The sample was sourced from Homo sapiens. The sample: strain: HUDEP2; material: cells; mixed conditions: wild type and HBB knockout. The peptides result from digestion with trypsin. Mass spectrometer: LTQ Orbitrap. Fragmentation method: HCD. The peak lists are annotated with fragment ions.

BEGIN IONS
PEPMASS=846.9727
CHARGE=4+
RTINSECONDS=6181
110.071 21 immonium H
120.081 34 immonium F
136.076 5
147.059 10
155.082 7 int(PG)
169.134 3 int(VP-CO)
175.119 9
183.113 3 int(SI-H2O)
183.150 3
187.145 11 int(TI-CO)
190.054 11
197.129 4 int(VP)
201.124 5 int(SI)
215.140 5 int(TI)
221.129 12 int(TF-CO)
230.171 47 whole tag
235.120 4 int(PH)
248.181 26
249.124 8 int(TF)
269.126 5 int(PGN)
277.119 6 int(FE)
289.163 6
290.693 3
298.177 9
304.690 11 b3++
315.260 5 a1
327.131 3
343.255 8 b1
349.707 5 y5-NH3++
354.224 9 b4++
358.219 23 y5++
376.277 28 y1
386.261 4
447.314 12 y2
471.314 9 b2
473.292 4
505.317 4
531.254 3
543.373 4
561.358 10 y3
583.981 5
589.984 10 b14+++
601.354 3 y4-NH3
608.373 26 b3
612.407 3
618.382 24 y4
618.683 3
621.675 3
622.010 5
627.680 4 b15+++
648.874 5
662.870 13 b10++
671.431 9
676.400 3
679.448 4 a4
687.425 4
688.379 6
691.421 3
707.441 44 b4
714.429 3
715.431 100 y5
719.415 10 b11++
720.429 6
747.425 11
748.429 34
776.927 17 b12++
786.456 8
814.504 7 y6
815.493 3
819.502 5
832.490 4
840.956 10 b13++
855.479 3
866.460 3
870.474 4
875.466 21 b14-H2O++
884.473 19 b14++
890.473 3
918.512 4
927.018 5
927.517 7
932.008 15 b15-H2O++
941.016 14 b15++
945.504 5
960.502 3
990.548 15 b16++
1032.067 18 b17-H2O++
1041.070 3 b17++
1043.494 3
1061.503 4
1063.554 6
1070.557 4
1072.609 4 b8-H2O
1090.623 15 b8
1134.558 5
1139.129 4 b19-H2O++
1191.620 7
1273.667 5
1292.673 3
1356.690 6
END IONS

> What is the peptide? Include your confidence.
1. [TMT6plex]-LQHVPGTQPHLDQSIVTITFEVPGNAK[TMT6plex] [firm]

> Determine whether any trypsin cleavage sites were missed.
None.